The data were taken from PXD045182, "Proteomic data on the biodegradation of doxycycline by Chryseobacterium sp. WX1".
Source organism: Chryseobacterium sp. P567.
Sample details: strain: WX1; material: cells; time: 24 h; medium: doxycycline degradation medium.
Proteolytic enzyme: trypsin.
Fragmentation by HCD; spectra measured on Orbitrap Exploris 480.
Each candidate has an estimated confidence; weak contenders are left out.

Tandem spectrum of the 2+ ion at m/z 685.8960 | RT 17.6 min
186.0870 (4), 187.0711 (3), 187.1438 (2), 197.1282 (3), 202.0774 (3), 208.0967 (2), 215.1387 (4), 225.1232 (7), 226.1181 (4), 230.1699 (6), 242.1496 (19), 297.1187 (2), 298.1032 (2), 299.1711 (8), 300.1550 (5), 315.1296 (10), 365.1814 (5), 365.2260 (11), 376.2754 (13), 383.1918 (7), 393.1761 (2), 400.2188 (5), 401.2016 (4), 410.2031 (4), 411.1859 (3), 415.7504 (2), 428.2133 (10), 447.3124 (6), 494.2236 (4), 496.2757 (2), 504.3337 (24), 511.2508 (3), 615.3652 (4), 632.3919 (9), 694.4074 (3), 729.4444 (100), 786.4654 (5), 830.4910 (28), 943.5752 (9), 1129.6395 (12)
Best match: LQGEITPQGAK[+229.1629] - 99%
Modified residues: a TMT 6/10/11-plex tag on K11; Chemical formula: C57[13C]4H104N15[15N]O19; Monoisotopic mass: 1369.7768 Da; Explained intensity: 89%; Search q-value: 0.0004; Order taken from the database: L1-Q2
Assigned peaks:
376.2754	y1
447.3124	y2
504.3337	y3
632.3919	y4
729.4444	y5
365.2260	y5^2+
830.4910	y6
415.7504	y6^2+
943.5752	y7
1129.6395	y9
242.1496	b2
299.1711	b3
428.2133	b4
615.3652	y4-NH3
225.1232	b2-NH3
410.2031	b4-H2O
411.1859	b4-NH3
400.2188	a4
186.0870	internal QG
187.0711	internal GE
187.1438	internal IT-CO
197.1282	internal IT-H2O
215.1387	internal IT
226.1181	internal PQ
297.1187	internal QGE-H2O
300.1550	internal GEI
315.1296	internal QGE
401.2016	internal GEIT
230.1699	tag ion